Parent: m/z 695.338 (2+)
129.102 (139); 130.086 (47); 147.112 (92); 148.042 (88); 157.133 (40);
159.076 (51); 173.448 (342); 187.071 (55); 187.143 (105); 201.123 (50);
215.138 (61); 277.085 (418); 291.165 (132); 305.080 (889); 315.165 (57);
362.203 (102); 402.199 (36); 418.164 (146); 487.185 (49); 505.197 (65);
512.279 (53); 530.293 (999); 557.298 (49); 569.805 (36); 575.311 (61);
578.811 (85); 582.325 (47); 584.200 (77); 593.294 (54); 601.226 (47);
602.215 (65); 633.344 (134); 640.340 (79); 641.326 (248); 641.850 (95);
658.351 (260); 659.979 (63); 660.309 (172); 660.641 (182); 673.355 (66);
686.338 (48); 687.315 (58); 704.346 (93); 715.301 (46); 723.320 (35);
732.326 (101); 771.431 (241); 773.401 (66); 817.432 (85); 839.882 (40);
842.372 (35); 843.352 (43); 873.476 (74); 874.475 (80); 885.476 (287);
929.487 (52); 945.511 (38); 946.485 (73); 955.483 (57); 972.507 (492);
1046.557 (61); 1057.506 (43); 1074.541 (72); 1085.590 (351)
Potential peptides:
- [Formyl]-M[Oxidation]ELSNLQPAAGSK (0.40)
Observed mass: 1388.661 Da
Ions assigned: 129.102 is y1-H2O, 130.086 is y1-NH3, 147.112 is y1, 148.042 is a1, 201.123 is int(LS), 277.085 is a2, 291.165 is y3, 305.080 is b2, 315.165 is int(LSN), 362.203 is y4, 418.164 is b3, 487.185 is b4-H2O, 505.197 is b4, 512.279 is y6-H2O, 530.293 is y6, 601.226 is b5-H2O, 602.215 is b5-NH3, 640.340 is y7-H2O, 641.326 is y7-NH3, 658.351 is y7, 686.338 is p-H2O^2, 715.301 is b6-NH3, 732.326 is b6, 771.431 is y8, 842.372 is b7-H2O, 843.352 is b7-NH3, 885.476 is y9, 955.483 is y10-NH3, 972.507 is y10, 1085.590 is y11

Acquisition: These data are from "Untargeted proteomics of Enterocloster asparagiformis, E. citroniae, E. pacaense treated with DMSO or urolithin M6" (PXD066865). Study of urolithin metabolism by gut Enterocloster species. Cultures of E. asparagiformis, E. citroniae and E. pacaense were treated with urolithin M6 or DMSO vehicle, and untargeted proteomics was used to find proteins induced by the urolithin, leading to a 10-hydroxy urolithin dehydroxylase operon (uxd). Experimental condition: material: cell lysate; treatment: vehicle (DMSO); time: 4 h. Proteins were proteolysed with trypsin. Instrument of acquisition: Orbitrap Fusion.